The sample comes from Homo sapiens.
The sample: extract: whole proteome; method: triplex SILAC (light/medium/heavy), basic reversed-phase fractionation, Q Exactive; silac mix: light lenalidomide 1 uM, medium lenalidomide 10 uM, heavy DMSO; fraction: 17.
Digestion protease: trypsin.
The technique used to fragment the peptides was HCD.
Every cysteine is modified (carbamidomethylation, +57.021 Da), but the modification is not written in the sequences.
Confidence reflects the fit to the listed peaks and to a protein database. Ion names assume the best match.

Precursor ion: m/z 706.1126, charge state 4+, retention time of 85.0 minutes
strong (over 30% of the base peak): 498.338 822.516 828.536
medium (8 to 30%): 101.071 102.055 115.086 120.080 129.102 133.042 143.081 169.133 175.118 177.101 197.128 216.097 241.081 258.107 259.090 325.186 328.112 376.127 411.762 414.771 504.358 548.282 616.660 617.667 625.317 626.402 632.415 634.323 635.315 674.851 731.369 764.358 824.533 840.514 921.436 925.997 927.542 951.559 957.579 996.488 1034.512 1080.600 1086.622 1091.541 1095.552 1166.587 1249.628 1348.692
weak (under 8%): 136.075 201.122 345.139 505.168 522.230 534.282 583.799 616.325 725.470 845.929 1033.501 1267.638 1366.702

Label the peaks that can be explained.
y1 +R 175.118; y4 +PLL 498.338; y5 +Q 626.402; y6 +V 725.470; y7 +P 822.516; y7 2+ 411.762; y8 +E 951.559; y9 +E 1080.600; b2 +AA 143.081; b9 996.488; b10 +V 1095.552; b10 2+ 548.282; b11 +A 1166.587; b11 2+ 583.799; b12 +T 1267.638; b12 2+ 634.323; b13 +V 1366.702; b12-H2O 1249.628; b12-H2O 2+ 625.317; b13-H2O 1348.692; b13-H2O 2+ 674.851; a2 115.086; int(PV-CO) 169.133; int(PV) 197.128; int(TV) 201.122; int(SQ) 216.097; int(EE-H2O) 241.081; int(QE) 258.107; int(EE) 259.090; int(PVQ) 325.186; int(SQE) 345.139; int(CSQ) 376.127; int(CSQE) 505.168; Imm-Q 101.071; Imm-E 102.055; Imm-F 120.080; Imm-C(cam) 133.042

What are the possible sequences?
AAENNVFHLVATVCSQEEPVQPLLR (0.99)